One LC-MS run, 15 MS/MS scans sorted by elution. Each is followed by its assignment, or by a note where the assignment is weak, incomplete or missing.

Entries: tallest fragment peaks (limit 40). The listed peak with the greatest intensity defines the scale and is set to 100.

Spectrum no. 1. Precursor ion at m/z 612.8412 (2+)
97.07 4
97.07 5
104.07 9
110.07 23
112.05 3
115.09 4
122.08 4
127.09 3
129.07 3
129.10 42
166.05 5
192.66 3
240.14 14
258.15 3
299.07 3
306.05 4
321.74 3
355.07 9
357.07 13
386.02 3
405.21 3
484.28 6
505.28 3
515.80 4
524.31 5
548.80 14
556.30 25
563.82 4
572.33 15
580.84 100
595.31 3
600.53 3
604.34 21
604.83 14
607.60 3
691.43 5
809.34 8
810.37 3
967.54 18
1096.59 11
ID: KEFEKRKM(ox)L [0.99]
Protein: Succinate--CoA ligase [ADP/GDP-forming] subunit alpha, mitochondrial (SUCLG1, P53597)
Protein positions: 338-346
Protein's organism: Homo sapiens
Peak identities: 240.14 b2-H2O; 258.15 b2; 405.21 b3; 484.28 y7(2+); 548.80 y8(2+); 580.84 parent-CH4SO(2+); 691.43 y5; 967.54 y7; 1096.59 y8

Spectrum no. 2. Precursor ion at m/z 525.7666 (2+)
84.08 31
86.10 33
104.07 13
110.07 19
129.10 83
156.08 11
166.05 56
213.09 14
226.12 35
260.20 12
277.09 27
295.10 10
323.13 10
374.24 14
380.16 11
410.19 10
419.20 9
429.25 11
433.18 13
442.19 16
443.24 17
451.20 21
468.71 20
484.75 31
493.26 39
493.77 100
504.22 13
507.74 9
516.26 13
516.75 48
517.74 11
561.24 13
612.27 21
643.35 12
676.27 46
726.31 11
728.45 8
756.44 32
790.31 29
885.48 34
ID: GERKTALEM(ox) [0.60]; alternatively TVARGSALEM(ox) [0.30]
More than one peptide fits the precursor and some of the fragments.
Peak identities, assuming the first: 84.08 Imm-K-NH3; 86.10 Imm-L/I; 166.05 y1; 277.09 y2-H2O; 295.10 y2; 443.24 b8(2+); 493.77 parent-CH4SO(2+); 643.35 b6; 756.44 b7; 885.48 b8
Likely also present: REM(ox)AGDNKL, 2+, precursor 525.26. Ions: 260.20 y2; 374.24 y3; 433.18 b3; 504.22 b4; 561.24 b5; 676.27 b6; 790.31 b7

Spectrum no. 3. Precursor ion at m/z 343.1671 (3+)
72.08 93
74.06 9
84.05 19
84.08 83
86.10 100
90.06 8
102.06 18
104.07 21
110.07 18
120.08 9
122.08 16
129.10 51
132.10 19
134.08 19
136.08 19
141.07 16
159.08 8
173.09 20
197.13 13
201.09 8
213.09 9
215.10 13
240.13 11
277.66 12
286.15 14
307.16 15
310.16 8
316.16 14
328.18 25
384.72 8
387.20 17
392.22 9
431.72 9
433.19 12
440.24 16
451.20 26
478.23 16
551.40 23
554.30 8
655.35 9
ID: KEYGVREM(ox) [0.85]
Protein: Dedicator of cytokinesis protein 2 (DOCK2, Q92608)
Protein positions: 1615-1622
Protein's organism: Homo sapiens
Peak identities: 72.08 Imm-V; 84.05 Imm-E-H2O; 84.08 Imm-K-NH3; 102.06 Imm-E; 136.08 Imm-Y; 240.13 b2-H2O; 387.20 y3-CH4SO; 431.72 b7(2+); 433.19 y3-H2O; 451.20 y3; 478.23 b4

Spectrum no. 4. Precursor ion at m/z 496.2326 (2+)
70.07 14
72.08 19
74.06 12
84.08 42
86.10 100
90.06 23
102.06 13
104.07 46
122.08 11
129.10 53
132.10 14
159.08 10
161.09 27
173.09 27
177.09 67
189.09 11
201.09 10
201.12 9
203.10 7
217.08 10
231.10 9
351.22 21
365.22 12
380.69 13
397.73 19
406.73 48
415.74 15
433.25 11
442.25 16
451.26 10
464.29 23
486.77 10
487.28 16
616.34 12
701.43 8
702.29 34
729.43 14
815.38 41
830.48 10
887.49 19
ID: KEAEDELSA [0.90]
Protein: Lon protease homolog, mitochondrial (LONP1, P36776)
Protein positions: 244-252
Protein's organism: Homo sapiens
Peak identities: 84.08 Imm-K-NH3; 86.10 Imm-L/I; 90.06 y1; 102.06 Imm-E; 159.08 y2-H2O; 177.09 y2; 702.29 b6; 815.38 b7

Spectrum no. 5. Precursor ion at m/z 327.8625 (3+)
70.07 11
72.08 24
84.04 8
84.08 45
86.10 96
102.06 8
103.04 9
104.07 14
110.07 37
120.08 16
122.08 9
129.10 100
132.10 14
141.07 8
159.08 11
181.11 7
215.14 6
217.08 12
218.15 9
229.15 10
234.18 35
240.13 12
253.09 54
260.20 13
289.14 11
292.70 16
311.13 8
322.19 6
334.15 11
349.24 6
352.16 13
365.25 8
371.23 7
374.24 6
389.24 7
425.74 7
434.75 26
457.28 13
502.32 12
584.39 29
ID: HDVKLEKL [0.99]
Protein: Centrosome-associated protein 350 (CEP350, Q5VT06)
Protein positions: 278-285
Protein's organism: Homo sapiens
Peak identities: 72.08 Imm-V; 84.04 Imm-E-H2O; 84.08 Imm-K-NH3; 86.10 Imm-L/I; 102.06 Imm-E; 110.07 Imm-H; 132.10 y1; 253.09 b2; 260.20 y2; 322.19 parent-NH3(3+); 334.15 b3-H2O; 352.16 b3; 365.25 y6(2+); 371.23 y3-H2O; 389.24 y3; 425.74 b7(2+); 502.32 y4

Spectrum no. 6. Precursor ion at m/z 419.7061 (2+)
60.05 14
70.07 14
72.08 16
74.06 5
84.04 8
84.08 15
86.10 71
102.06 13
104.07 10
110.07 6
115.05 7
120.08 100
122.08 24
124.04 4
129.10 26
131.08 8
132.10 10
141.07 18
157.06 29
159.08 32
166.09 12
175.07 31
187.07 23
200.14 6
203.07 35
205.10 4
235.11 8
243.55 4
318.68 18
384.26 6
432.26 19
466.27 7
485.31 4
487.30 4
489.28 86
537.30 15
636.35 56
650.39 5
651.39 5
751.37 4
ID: SDFGGRSL [0.99]
Protein: Replication protein A 70 kDa DNA-binding subunit (RPA1, P27694)
Protein positions: 384-391
Protein's organism: Homo sapiens
Peak identities: 60.05 a1; 86.10 Imm-L/I; 115.05 internal-GG; 120.08 Imm-F; 132.10 y1; 175.07 a2; 203.07 b2; 205.10 internal-FG; 318.68 y6(2+); 432.26 y4; 489.28 y5; 636.35 y6; 751.37 y7

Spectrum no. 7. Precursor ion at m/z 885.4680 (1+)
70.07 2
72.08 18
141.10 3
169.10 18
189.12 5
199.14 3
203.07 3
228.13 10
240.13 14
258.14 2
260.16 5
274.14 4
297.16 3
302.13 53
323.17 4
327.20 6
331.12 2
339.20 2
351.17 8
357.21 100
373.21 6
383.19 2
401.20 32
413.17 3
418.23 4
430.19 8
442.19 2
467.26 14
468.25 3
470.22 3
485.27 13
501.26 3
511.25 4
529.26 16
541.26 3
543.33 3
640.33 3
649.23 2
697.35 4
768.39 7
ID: SDVVQPAAV [0.99]
Protein: Protein LSM14 homolog B (LSM14B, Q9BX40)
Protein positions: 198-206
Protein's organism: Homo sapiens
Peak identities: 70.07 Imm-P; 72.08 Imm-V; 141.10 internal-PA-CO; 169.10 internal-PA; 189.12 y2; 199.14 internal-VV; 203.07 b2; 228.13 internal-VQ; 240.13 internal-PAA; 260.16 y3; 274.14 a3; 297.16 internal-QPA; 302.13 b3; 327.20 internal-VVQ; 339.20 y4-H2O; 357.21 y4; 373.21 a4; 383.19 b4-H2O; 401.20 b4; 468.25 y5-NH3; 485.27 y5; 501.26 a5; 511.25 b5-H2O; 529.26 b5; 697.35 b7; 768.39 b8

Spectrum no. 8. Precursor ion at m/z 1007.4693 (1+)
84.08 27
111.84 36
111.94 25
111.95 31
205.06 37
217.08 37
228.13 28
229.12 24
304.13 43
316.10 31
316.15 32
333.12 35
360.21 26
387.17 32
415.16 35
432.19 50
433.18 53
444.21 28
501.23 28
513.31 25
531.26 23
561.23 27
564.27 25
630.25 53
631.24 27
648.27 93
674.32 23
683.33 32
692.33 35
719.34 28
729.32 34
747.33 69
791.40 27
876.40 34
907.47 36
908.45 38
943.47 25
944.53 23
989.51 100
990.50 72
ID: SEVQGM(ox)VEL [0.99]
Protein: Ubiquitin-like modifier-activating enzyme 1 (UBA1, P22314)
Protein positions: 251-259
Protein's organism: Homo sapiens
Peak identities: 217.08 b2; 304.13 internal-GM(ox)V; 316.15 b3; 333.12 internal-QGM(ox); 360.21 y3; 432.19 internal-VQGM(ox); 433.18 internal-GM(ox)VE; 444.21 b4; 501.23 b5; 564.27 y5; 630.25 b6-H2O; 631.24 b6-NH3; 648.27 b6; 674.32 y6-H2O; 683.33 b7-CH4SO; 692.33 y6; 719.34 a7; 729.32 b7-H2O; 747.33 b7; 791.40 y7; 943.47 parent-CH4SO

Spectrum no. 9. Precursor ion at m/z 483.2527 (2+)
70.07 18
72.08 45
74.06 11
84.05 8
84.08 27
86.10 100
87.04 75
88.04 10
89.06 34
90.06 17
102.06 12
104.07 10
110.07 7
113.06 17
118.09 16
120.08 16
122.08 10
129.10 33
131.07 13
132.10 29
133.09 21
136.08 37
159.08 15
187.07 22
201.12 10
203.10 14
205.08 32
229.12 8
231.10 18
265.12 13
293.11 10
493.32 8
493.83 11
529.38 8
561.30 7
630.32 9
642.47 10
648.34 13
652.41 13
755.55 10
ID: KDFVASIDA [0.99]
Protein: DNA replication licensing factor MCM3 (MCM3, P25205)
Protein positions: 81-89
Protein's organism: Homo sapiens
Peak identities: 72.08 Imm-V; 84.08 Imm-K-NH3; 86.10 Imm-L/I; 88.04 Imm-D; 90.06 y1; 120.08 Imm-F; 187.07 y2-H2O; 205.08 y2; 561.30 b5; 630.32 b6-H2O; 648.34 b6

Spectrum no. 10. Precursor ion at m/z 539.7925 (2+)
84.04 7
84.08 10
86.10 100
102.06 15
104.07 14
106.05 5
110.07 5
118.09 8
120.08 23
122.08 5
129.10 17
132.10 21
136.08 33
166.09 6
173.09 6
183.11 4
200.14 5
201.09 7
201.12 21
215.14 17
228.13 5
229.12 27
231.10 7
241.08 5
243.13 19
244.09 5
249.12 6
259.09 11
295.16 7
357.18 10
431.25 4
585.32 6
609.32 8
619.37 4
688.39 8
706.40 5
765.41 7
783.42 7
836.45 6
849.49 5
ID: IENIVDKTF [0.98]
Protein: Large subunit GTPase 1 homolog (LSG1, Q9H089)
Protein positions: 588-596
Protein's organism: Homo sapiens
Peak identities: 84.04 Imm-E-H2O; 84.08 Imm-K-NH3; 86.10 Imm-L/I; 102.06 Imm-E; 120.08 Imm-F; 166.09 y1; 215.14 a2; 243.13 b2; 249.12 y2-H2O; 357.18 b3; 609.32 y5; 836.45 y7

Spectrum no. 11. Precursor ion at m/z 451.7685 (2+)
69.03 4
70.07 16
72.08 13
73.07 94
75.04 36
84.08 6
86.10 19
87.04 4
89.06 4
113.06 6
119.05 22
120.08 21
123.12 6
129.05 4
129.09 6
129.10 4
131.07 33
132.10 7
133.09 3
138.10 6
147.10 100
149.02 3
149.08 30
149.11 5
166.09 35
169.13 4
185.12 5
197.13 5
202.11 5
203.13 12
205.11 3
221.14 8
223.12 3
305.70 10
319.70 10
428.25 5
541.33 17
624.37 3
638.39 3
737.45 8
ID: GEKILPVF [0.85]
Protein: Tropomodulin-3 (TMOD3, Q9NYL9)
Protein positions: 170-177
Protein's organism: Homo sapiens
Peak identities: 70.07 Imm-P; 72.08 Imm-V; 84.08 Imm-K-NH3; 86.10 Imm-L/I; 120.08 Imm-F; 166.09 y1; 319.70 b6(2+); 428.25 b4; 541.33 b5; 638.39 b6; 737.45 b7

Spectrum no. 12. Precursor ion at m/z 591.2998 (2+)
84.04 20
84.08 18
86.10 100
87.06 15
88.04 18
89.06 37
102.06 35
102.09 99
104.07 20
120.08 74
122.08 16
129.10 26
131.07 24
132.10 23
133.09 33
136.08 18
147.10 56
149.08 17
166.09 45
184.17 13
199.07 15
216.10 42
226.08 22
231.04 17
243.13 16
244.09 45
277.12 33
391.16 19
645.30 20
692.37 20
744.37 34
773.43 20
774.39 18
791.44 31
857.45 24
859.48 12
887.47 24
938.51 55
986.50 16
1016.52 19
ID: NEFVRQLEF [0.99]
Protein: Uncharacterized protein C14orf119 (C14orf119, Q9NWQ9)
Protein positions: 112-120
Protein's organism: Homo sapiens
Peak identities: 84.04 Imm-E-H2O; 86.10 Imm-L/I; 87.06 a1; 102.06 Imm-E; 120.08 Imm-F; 166.09 y1; 216.10 a2; 226.08 b2-H2O; 243.13 internal-LE; 244.09 b2; 277.12 y2-H2O; 391.16 b3; 692.37 y5; 773.43 y6-H2O; 774.39 b6; 791.44 y6; 859.48 a7; 887.47 b7; 938.51 y7; 1016.52 b8

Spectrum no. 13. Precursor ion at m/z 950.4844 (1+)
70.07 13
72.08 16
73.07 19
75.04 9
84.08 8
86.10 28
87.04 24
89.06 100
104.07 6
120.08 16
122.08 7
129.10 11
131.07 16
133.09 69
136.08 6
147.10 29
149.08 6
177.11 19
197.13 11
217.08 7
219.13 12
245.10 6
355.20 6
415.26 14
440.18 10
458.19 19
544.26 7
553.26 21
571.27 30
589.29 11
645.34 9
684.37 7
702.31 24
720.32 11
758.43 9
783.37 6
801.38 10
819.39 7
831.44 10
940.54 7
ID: SETGTLMVL [0.99]
Protein: Dual adapter for phosphotyrosine and 3-phosphotyrosine and 3-phosphoinositide (DAPP1, Q9UN19)
Protein positions: 117-125
Protein's organism: Homo sapiens
Peak identities: 72.08 Imm-V; 86.10 Imm-L/I; 217.08 b2; 458.19 b5-H2O; 571.27 b6-H2O; 589.29 b6; 702.31 b7-H2O; 720.32 b7; 801.38 b8-H2O; 819.39 b8

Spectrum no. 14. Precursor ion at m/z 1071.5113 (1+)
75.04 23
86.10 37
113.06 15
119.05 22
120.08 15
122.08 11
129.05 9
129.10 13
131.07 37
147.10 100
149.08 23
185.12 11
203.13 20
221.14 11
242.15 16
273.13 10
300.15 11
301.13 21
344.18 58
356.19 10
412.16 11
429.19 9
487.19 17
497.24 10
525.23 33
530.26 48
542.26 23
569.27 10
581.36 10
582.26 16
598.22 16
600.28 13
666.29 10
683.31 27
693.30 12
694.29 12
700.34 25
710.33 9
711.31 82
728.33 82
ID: GELQNWPDL [0.90]
Protein: Transportin-1 (TNPO1, Q92973)
Protein positions: 129-137
Protein's organism: Homo sapiens
Peak identities: 86.10 Imm-L/I; 242.15 internal-LQ; 273.13 internal-NW-CO; 300.15 b3; 301.13 internal-NW; 344.18 y3; 356.19 internal-LQN; 429.19 internal-QNW; 525.23 b5-NH3; 530.26 y4; 700.34 a6; 710.33 b6-H2O; 711.31 b6-NH3; 728.33 b6

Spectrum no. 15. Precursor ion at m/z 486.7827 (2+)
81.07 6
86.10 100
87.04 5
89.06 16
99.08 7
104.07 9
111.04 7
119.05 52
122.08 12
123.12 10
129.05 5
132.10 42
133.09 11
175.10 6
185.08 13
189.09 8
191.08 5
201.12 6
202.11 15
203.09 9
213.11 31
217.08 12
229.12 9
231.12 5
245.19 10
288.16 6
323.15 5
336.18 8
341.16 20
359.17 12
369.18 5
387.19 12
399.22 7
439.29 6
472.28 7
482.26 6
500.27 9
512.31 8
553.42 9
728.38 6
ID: SELGILDLI [0.99]
Peak identities: 86.10 Imm-L/I; 132.10 y1; 189.09 a2; 217.08 b2; 245.19 y2; 369.18 b4-H2O; 387.19 b4; 399.22 internal-GILD; 472.28 a5; 482.26 b5-H2O; 500.27 b5; 728.38 b7

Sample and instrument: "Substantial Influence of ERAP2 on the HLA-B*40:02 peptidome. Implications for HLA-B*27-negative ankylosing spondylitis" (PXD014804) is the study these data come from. organism=Homo sapiens. Sample conditions: strain: HMy2.C1R transfected with HLA-B*40:02; material: B lymphoblastoid cells; extract: HLA class I-bound peptides (W6/32 immunoaffinity, acid elution). Undigested sample; no protease applied. Instrument = Q Exactive; fragmentation = HCD.